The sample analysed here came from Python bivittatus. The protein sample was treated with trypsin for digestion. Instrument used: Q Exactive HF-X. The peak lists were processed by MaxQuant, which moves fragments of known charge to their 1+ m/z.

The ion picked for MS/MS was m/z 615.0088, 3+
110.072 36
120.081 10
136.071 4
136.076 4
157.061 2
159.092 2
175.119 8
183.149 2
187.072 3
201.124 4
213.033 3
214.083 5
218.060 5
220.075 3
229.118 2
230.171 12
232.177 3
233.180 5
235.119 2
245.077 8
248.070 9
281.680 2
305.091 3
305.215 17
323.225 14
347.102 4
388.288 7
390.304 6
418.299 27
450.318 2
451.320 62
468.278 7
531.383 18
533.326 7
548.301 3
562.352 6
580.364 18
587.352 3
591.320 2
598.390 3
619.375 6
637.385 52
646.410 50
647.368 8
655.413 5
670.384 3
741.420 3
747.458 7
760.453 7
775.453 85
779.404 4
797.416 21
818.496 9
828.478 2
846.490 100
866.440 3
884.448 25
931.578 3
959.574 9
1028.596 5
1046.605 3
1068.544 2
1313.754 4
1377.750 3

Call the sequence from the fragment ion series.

Given a precursor m/z of 615.0088 and a charge of 3+, the neutral mass equals 1842.005 Da.

Series: y; read from: C-terminus; start: water plus a proton (19.018):
y1 451.320: +432.302 = K(+304.21)
y2 580.364: +129.044 = E
y3 637.385: +57.021 = G
y4 797.416: +160.031 = C(+57.02)
y5 884.448: +87.032 = S
Last y ion to whole peptide (MH+): 958.56 = a gap, left open

b series (read from the N-terminus; start 1.007, a proton):
b1 418.299: +417.292 = L/I with the terminal +304.21
b2 531.383: +113.084 = L/I
b3 646.410: +115.027 = D
b4 775.453: +129.043 = E
b5 846.490: +71.037 = A
b6 959.574: +113.084 = L/I
b7 1046.605: +87.031 = S

Peptide: [TMTpro]-LLDEAISC[Carbamidomethyl]GEK[TMTpro] | calculated mass: 1842.005 Da. These steps cannot tell L from I.

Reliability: very strong, 99%
Assignments:
- 187.072: int. GE
- 201.124: int. IS
- 218.060: int. C[Carbamidomethyl]G
- 220.075: int. SC[Carbamidomethyl]-CO
- 229.118: int. LD
- 245.077: int. DE
- 248.070: int. SC[Carbamidomethyl]
- 281.680: y2-H2O++
- 305.091: int. SC[Carbamidomethyl]G
- 305.215: intact tag
- 347.102: int. C[Carbamidomethyl]GE
- 390.304: a1+
- 418.299: b1+
- 451.320: y1+
- 531.383: b2+
- 562.352: y2-H2O+
- 580.364: y2+
- 619.375: y3-H2O+
- 637.385: y3+
- 646.410: b3+
- 747.458: a4+
- 775.453: b4+
- 779.404: y4-H2O+
- 797.416: y4+
- 818.496: a5+
- 828.478: b5-H2O+
- 846.490: b5+
- 866.440: y5-H2O+
- 884.448: y5+
- 931.578: a6+
- 959.574: b6+
- 1028.596: b7-H2O+
- 1046.605: b7+